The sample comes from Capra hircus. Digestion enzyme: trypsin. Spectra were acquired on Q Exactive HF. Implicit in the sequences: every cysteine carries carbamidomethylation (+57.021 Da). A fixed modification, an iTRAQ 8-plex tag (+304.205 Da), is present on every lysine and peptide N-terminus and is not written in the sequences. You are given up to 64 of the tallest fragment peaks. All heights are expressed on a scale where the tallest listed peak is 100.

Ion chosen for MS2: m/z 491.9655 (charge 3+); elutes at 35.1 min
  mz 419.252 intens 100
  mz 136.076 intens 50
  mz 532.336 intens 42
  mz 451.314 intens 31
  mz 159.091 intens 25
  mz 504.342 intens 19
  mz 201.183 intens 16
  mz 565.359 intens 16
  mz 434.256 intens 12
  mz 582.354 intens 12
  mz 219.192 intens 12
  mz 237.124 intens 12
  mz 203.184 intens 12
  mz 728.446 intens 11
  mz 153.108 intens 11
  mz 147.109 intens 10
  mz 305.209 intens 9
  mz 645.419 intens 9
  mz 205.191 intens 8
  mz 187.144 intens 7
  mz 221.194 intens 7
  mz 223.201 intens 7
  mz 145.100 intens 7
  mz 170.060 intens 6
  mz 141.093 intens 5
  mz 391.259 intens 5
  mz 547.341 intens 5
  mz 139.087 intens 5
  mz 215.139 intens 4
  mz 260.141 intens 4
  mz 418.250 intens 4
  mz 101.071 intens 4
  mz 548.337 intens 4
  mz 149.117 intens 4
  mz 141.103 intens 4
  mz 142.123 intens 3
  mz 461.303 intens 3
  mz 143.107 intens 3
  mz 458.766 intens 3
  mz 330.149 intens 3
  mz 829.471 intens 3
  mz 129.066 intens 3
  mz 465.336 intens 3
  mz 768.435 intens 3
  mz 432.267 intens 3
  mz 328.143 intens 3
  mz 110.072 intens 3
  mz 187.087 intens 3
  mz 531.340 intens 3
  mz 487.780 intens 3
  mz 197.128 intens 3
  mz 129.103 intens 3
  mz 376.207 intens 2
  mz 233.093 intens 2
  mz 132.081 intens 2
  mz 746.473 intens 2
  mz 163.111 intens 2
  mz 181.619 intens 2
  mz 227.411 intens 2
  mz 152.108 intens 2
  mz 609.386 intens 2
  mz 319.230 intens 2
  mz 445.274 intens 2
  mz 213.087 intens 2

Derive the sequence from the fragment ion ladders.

For the precursor at m/z 491.9655 in charge state 3+, the neutral mass is 1472.875 Da.

With water plus a proton (19.018) as the starting point, the y ladder from the C-terminus reads:
y1 451.314: +432.296 = K(+304.21)
y2 565.359: +114.045 = N
y4 829.471: +264.112 = a gap that fits T + Y (order open)
MH+ - last y ion: 644.41 = a gap, not read here

b ladder, starting at 1.007 for a proton, read from the N-terminus:
b1 419.252: +418.245 = N with the terminal +304.21
b2 532.336: +113.084 = L/I
b3 645.419: +113.083 = L/I
b4 746.473: +101.054 = T
How far from the last b ion to MH+ minus water? 709.40 = a gap, not read here

Across the two ladders, b 746.473 to the complement of y 565.359: 163.06 = Y

NILTYNK matches; calculated mass 1472.881 Da. Telling L from I takes more than these masses.

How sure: confident
Fragment matches: {"immonium Y": 136.076, "LT-CO internal": 187.144, "LT-H2O internal": 197.128, "LT internal": 215.139, "intact tag": 305.209, "a1": 391.259, "b1": 419.252, "y1": 451.314, "a2": 504.342, "b2": 532.336, "y2-NH3": 548.337, "y2": 565.359, "b3": 645.419, "b4-H2O": 728.446, "b4": 746.473, "y4": 829.471}